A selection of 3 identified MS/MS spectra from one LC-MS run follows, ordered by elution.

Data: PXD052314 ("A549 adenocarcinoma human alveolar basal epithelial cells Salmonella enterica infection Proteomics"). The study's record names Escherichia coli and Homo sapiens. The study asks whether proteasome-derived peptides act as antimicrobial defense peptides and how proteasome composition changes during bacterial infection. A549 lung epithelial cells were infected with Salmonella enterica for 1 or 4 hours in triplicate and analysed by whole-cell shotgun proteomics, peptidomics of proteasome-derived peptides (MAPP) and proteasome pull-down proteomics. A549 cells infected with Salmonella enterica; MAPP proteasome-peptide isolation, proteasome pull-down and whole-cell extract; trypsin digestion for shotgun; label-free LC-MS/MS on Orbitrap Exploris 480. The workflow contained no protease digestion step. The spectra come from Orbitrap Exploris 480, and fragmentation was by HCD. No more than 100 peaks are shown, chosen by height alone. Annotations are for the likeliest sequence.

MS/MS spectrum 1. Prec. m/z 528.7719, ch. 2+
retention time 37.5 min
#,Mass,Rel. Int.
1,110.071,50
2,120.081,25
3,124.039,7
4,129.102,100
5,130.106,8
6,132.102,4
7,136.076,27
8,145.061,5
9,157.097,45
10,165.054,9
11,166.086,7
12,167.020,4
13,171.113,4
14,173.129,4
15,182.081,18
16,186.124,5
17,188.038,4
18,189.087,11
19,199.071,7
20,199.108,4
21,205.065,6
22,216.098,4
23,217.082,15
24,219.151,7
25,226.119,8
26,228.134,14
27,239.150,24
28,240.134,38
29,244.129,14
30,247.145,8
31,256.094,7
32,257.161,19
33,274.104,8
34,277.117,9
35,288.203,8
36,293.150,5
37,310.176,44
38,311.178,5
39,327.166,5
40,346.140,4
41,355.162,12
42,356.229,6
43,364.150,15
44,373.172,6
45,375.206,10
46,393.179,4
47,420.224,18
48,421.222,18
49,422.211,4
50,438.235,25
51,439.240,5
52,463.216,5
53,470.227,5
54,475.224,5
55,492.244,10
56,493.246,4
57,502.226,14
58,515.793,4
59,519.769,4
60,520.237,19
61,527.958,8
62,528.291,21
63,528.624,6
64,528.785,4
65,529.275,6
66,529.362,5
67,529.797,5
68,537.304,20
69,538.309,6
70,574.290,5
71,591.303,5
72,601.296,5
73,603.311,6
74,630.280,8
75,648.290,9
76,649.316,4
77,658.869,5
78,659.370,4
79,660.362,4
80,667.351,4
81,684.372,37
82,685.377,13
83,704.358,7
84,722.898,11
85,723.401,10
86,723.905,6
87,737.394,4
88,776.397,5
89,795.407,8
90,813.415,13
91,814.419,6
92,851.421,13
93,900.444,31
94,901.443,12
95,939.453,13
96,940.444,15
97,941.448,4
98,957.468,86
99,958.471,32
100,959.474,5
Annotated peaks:
- y1 +Y, 182.081
- y2 +K, 310.176
- y3 +Q, 438.235
- y4 +V, 537.304
- y5 +F, 684.372
- y6 +E, 813.415
- y7 +S, 900.444
- y8 +G, 957.468
- b2 +VG, 157.097
- b3 +S, 244.129
- b4 +E, 373.172
- b5 +F, 520.237
- y2-NH3, 293.150
- y3-H2O, 420.224
- y5-NH3, 667.351
- y6-H2O, 795.407
- y8-H2O, 939.453
- y8-NH3, 940.444
- b3-H2O, 226.119
- b4-H2O, 355.162
- b5-H2O, 502.226
- b6-H2O, 601.296
- a2, 129.102
- a5, 492.244
- p-H2O^2, 519.769
- int. GS, 145.061
- int. SE-CO, 189.087
- int. SE-H2O, 199.071
- int. SE, 217.082
- int. FV-CO, 219.151
- int. VQ, 228.134
- int. FV, 247.145
- int. GSE-H2O, 256.094
- int. QK, 257.161
- int. GSE, 274.104
- int. EF, 277.117
- int. SEF-H2O, 346.140
- int. VQK, 356.229
- int. SEF, 364.150
- int. FVQ, 375.206
- int. SEFV, 463.216
- immonium F, 120.081
- immonium Y, 136.076
- a2 isotope, 130.106
- y2 isotope, 311.178
- y3 isotope, 439.240
- a5 isotope, 493.246
- y4 isotope, 538.309
- y5 isotope, 685.377
- y6 isotope, 814.419
- y7 isotope, 901.443
- y8-NH3 isotope, 941.448
- y8 isotope, 958.471
- y8 2nd isotope, 959.474
Match: VGSEFVQKY (confident, 99%)
Bond coverage: 8 of 8 | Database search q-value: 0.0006 | Protein's organism: Homo sapiens | Neutral mass: 1055.529 Da | Residues the ladder does not order: none

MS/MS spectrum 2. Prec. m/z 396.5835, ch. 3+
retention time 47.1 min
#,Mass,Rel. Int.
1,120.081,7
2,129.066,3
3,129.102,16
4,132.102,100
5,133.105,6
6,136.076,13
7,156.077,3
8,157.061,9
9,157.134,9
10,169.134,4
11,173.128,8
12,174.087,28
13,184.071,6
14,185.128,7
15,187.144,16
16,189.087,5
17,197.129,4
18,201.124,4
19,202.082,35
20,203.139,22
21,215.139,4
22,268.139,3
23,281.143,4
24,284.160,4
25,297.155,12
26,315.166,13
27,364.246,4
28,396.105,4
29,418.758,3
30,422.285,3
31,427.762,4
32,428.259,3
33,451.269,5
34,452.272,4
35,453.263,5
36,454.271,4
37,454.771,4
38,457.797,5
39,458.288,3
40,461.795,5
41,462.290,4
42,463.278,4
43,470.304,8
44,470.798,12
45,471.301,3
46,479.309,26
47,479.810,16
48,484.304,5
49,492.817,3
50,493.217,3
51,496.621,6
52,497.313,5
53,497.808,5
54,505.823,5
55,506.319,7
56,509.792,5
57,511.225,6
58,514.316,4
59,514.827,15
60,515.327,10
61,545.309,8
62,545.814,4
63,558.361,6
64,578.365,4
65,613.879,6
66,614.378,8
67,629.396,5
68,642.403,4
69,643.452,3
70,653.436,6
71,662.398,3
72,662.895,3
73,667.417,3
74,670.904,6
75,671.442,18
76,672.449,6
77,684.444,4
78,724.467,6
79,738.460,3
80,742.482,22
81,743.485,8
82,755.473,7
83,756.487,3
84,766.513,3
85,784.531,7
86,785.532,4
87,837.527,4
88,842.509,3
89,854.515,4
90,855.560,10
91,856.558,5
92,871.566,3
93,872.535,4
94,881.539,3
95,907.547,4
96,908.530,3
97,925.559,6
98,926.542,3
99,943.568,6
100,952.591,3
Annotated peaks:
- y1 +L, 132.102
- y2 +A, 203.139
- b2 +NS, 202.082
- b3 +I, 315.166
- b6 +KKL, 684.444
- b8 +ST, 872.535
- y2-H2O, 185.128
- y7-H2O^2, 364.246
- y8-H2O, 855.560
- b2-H2O, 184.071
- b3-H2O, 297.155
- b6-NH3, 667.417
- b8-H2O, 854.515
- b8-H2O^2, 427.762
- b9-H2O^2, 484.304
- a2, 174.087
- y1 isotope, 133.105
- y8-H2O isotope, 856.558
Match: NSIKKLSTIAL (confident, 99%)
Bond coverage: 6 of 10 | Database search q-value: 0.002 | Neutral mass: 1186.729 Da | Residues the ladder does not order: N1-S2, K4-L6, S7-T8

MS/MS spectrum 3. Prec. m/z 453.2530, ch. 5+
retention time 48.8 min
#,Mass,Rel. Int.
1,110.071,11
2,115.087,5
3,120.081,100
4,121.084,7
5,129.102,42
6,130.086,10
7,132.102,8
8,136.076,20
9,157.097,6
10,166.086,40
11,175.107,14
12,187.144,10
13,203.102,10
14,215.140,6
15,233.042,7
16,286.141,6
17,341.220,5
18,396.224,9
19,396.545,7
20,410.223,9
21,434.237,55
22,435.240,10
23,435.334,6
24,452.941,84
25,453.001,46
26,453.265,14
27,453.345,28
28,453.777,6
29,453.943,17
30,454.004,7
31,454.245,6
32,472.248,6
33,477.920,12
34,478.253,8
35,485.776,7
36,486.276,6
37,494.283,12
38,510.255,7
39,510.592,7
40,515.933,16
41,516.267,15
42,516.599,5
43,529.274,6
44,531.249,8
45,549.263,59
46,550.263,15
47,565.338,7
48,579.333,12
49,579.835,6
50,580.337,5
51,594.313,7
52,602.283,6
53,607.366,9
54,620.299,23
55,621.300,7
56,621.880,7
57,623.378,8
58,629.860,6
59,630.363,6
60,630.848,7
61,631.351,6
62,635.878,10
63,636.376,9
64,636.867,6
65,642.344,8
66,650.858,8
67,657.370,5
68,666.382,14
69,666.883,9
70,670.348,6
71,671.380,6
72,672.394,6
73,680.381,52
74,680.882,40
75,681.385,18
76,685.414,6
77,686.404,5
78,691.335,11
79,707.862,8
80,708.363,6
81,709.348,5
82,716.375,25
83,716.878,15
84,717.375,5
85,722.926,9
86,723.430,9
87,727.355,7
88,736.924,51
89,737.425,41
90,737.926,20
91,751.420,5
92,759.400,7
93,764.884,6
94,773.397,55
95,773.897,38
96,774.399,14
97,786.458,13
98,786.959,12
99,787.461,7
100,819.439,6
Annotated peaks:
- y4, 434.237
- y5 +D, 549.263
- y6 +A, 620.299
- y7 +A, 691.335
- b2 +TT, 203.102
- b11^2, 630.848
- b12^2 +V, 680.381
- b13^2 +I, 736.924
- b14^2 +V, 786.458
- y5-H2O, 531.249
- y6-H2O, 602.283
- b3-H2O, 286.141
- b12-H2O^2, 671.380
- a2, 175.107
- int. GV-CO, 129.102
- int. GV, 157.097
- int. TL-CO, 187.144
- int. TL, 215.140
- immonium H, 110.071
- immonium F, 120.081
- immonium F isotope, 121.084
- y4 isotope, 435.240
- y5 isotope, 550.263
- y6 isotope, 621.300
- b11^2 isotope, 631.351
- b12^2 isotope, 680.882
- b12^2 2nd isotope, 681.385
- b13^2 isotope, 737.425
- b13^2 2nd isotope, 737.926
- b14^2 isotope, 786.959
- b14^2 2nd isotope, 787.461
Match: TTTLAFKFRHGVIVAADSRAT (probable, 90%)
Bond coverage: 8 of 20 | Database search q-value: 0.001 | Protein's organism: Homo sapiens | Neutral mass: 2261.229 Da | Residues the ladder does not order: T3-G11, S18-T21